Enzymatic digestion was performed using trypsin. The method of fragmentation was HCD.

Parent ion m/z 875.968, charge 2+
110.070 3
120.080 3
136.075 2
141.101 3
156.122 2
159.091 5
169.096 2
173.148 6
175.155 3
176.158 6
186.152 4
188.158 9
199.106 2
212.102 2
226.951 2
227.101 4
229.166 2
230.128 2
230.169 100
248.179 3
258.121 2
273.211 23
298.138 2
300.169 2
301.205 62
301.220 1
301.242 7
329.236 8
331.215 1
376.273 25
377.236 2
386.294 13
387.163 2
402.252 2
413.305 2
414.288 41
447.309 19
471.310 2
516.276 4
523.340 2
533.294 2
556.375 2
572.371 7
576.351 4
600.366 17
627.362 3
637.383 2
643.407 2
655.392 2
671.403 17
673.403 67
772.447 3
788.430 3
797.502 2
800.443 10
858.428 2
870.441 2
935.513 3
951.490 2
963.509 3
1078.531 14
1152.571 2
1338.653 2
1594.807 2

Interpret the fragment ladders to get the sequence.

Neutral mass 1749.921 Da (precursor m/z 875.968, 2+).

y series, read from the C-terminus, beginning at water plus a proton (19.018):
y1 376.273: +357.255 = K(+229.16)
y2 447.309: +71.036 = A
y3 576.351: +129.042 = E
y4 673.403: +97.052 = P
y5 788.430: +115.027 = D
y6 951.490: +163.060 = Y
Subtract the last y ion from the whole peptide (MH+): 799.44 = a gap, left open

Series: b; read from: N-terminus; start: a proton (1.007):
b1 301.205: +300.198 = A with the terminal +229.16
b2 414.288: +113.083 = L/I
b3 600.366: +186.078 = W
b4 671.403: +71.037 = A
b5 800.443: +129.040 = E
b6 963.509: +163.066 = Y
b7 1078.531: +115.022 = D

The peptide assignment is (+229.16)-AIWAEYDPEAK(+229.16), for which the calculated mass is 1749.934 Da. The steps do not tell L from I, so the letters chosen there are not shown by the ladders.

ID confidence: high, 99%
Explained peaks: [(136.075, "immonium Y"), (159.091, "immonium W"), (199.106, "int PE-CO"), (227.101, "int PE"), (230.128, "int WA-CO"), (230.169, "tag ion"), (258.121, "int WA"), (273.211, "a1"), (298.138, "int PEA"), (300.169, "int IW"), (301.205, "b1"), (376.273, "y1"), (386.294, "a2"), (387.163, "int WAE"), (414.288, "b2"), (447.309, "y2"), (572.371, "a3"), (576.351, "y3"), (600.366, "b3"), (643.407, "a4"), (655.392, "y4-H2O"), (671.403, "b4"), (673.403, "y4"), (772.447, "a5"), (788.430, "y5"), (800.443, "b5"), (935.513, "a6"), (951.490, "y6"), (963.509, "b6"), (1078.531, "b7")]